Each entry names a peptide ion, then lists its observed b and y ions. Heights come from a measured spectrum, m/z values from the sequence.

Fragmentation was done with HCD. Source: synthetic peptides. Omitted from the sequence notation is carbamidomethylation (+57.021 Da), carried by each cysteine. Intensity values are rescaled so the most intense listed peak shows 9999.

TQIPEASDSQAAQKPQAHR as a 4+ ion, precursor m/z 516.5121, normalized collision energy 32
• 175.119 1300 y1
• 230.114 9398 b2
• 304.667 600 y5 2+
• 312.178 500 y2
• 312.510 100 y8 3+
• 343.198 3000 b3
• 368.714 1200 y6 2+
• 383.215 600 y3
• 432.744 800 y7 2+
• 440.250 200 b4
• 468.262 3798 y8 2+
• 503.781 7299 y9 2+
• 511.274 300 y4
• 567.810 1200 y10 2+
• 569.293 1400 b5
• 574.284 2700 y16 3+
• 608.326 9999 y5
• 611.326 2099 y11 2+
• 611.978 200 y17 3+
• 640.330 1200 b6
• 668.839 1000 y12 2+
• 712.355 1200 y13 2+
• 727.362 300 b7
• 728.357 100 b14 2+
• 736.421 1800 y6
• 747.874 1899 y14 2+
• 812.395 1300 y15 2+
• 842.389 300 b8
• 860.922 500 y16 2+
• 864.480 900 y7
• 929.421 200 b9
• 935.517 700 y8
• 1006.554 300 y9

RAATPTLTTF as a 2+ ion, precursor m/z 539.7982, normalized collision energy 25
• 166.086 3291 y1
• 267.134 8100 y2
• 299.183 253 b3
• 299.669 253 b6 2+
• 356.211 633 b7 2+
• 368.182 1393 y3
• 400.230 1518 b4
• 406.735 2405 b8 2+
• 457.259 253 b9 2+
• 481.266 127 y4
• 598.331 3037 b6
• 679.366 633 y6
• 711.415 8734 b7
• 812.462 9999 b8
• 913.510 3291 b9

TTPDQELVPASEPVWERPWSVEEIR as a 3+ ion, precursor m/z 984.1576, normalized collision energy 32
• 175.119 319 y1
• 203.103 213 b2
• 288.203 745 y2
• 417.246 213 y3
• 586.315 106 y9 2+
• 841.936 958 y13 2+
• 949.973 213 y15 2+
• 985.492 213 y16 2+
• 1015.521 319 y8
• 1034.018 9999 y17 2+
• 1083.553 1809 y18 2+
• 1140.095 1170 y19 2+
• 1204.616 532 y20 2+
• 1268.645 213 y21 2+
• 1326.159 106 y22 2+
• 1374.685 319 y23 2+
• 1779.844 106 b16

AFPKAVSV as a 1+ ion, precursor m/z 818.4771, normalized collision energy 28
• 219.113 300 b2
• 316.166 200 b3
• 444.261 800 b4
• 503.319 200 y5
• 515.298 4599 b5
• 600.372 9999 y6
• 614.366 6899 b6
• 701.398 1300 b7
• 747.440 300 y7

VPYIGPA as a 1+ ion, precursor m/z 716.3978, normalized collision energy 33
• 187.108 4499 y2
• 197.128 5000 b2
• 244.129 3000 y3
• 357.213 1600 y4
• 360.192 9999 b3
• 473.276 3798 b4
• 520.277 700 y5
• 530.297 1899 b5
• 617.329 2700 y6

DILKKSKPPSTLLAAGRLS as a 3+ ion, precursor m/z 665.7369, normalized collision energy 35
• 106.050 789 y1
• 219.134 263 y2
• 229.118 6445 b2
• 342.202 921 b3
• 375.235 132 y3
• 407.263 263 b7 2+
• 432.257 1578 y4
• 455.790 1184 b8 2+
• 470.297 526 b4
• 503.294 3947 y5
• 543.319 526 y11 2+
• 547.832 526 b10 2+
• 574.331 9999 y6
• 591.846 6840 y12 2+
• 598.392 921 b5
• 654.898 1842 b12 2+
• 655.893 921 y13 2+
• 685.424 526 b6
• 687.415 6313 y7
• 699.409 526 y14 2+
• 711.440 789 b13 2+
• 746.958 395 b14 2+
• 763.457 1974 y15 2+
• 782.477 263 b15 2+
• 800.499 1710 y8
• 813.519 395 b7
• 827.504 1184 y16 2+
• 884.046 526 y17 2+
• 901.547 1184 y9
• 988.579 921 y10
• 1085.631 1578 y11
• 1182.684 1842 y12

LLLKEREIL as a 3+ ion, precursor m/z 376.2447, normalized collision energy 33
• 132.102 2400 y1
• 227.175 1400 b2
• 245.186 300 y2
• 394.237 2500 y6 2+
• 441.774 900 b7 2+
• 450.779 1500 y7 2+
• 507.321 500 y8 2+
• 530.330 1300 y4
• 659.372 6801 y5
• 787.467 9999 y6
• 882.541 800 b7
• 900.551 2400 y7

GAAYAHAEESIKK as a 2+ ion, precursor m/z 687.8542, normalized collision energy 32
• 129.066 1899 b2
• 147.113 4499 y1
• 200.103 5400 b3
• 275.208 6098 y2
• 363.166 2500 b4
• 388.292 700 y3
• 434.203 1500 b5
• 471.256 5898 y8 2+
• 475.324 1700 y4
• 506.775 3200 y9 2+
• 571.262 3999 b6
• 588.306 4699 y10 2+
• 604.366 1600 y5
• 614.801 300 b12 2+
• 623.825 4899 y11 2+
• 642.299 3200 b7
• 659.344 800 y12 2+
• 733.409 2600 y6
• 771.342 1999 b8
• 804.446 7201 y7
• 900.385 3300 b9
• 941.505 9999 y8
• 987.417 3999 b10
• 1012.542 6699 y9
• 1100.501 3401 b11
• 1175.605 1600 y10
• 1228.596 800 b12
• 1246.643 1200 y11

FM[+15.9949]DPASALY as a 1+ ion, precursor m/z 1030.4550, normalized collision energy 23
• 295.111 200 b2
• 410.138 700 b3
• 507.191 200 b4
• 578.228 1700 b5
• 621.324 3300 y6
• 665.260 1800 b6
• 736.297 7402 b7
• 849.381 9999 b8